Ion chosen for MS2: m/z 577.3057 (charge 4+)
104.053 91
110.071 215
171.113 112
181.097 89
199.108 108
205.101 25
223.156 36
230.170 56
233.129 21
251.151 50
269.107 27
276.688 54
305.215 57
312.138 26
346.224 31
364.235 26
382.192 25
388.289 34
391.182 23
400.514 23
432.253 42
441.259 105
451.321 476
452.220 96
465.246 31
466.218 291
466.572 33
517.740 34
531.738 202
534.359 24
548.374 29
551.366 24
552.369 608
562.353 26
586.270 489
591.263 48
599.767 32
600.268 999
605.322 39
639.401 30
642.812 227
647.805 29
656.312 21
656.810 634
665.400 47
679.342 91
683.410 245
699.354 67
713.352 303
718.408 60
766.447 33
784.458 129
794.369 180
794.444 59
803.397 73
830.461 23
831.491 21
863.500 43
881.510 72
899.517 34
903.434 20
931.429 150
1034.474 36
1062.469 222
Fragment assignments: immonium M (104.053); immonium H (110.071); internal-PT-CO (171.113); internal-PT-H2O (181.097); internal-PT (199.108); internal-HL-CO (223.156); internal-HL (251.151); internal-HM (269.107); y2 2+ (276.688); cleaved tag (305.215); internal-HLI (364.235); internal-MHL (382.192); b7 3+ (400.514); y5-H2O 2+ (432.253); y5 2+ (441.259); y1 (451.321); b1 (465.246); b5 2+ (466.218); b6 2+ (531.738); y2-H2O (534.359); y2 (552.369); b7-H2O 2+ (591.263); b7 2+ (600.268); b8-H2O 2+ (647.805); b8 2+ (656.810); y3-H2O (665.400); b3 (679.342); y3 (683.410); b9 2+ (713.352); y4-H2O (766.447); y4 (784.458); b4 (794.369); b11-H2O 2+ (803.397); y5-H2O (863.500); y5 (881.510); a5 (903.434); b5 (931.429); a6 (1034.474); b6 (1062.469)
Peptide matches:
1) (+304.21)-C(+57.02)VDDHMHLIPTMTK(+304.21) (prob. 99%)
Modified residues: a TMTpro tag on the N-terminus, carbamidomethylation on C1 and a TMTpro tag on K14 | Elemental formula: C87[13C]14H166N22[15N]4O28S3 | Calculated mass: 2305.1878 Da | Error: +2.5 ppm | Share of listed intensity explained: 79% | Bond coverage: 12 of 13 | Protein match: Protein FAM136A (Fam136a, Q9CR98) | Order taken from the database: V2-D3

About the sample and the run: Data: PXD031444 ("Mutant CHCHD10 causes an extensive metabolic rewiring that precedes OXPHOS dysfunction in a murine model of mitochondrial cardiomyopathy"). In terms of species, the sample is from Mus musculus. The sample: material: heart. Digestion protease: trypsin. Precursors were fragmented using HCD; instrument: Orbitrap Fusion Lumos.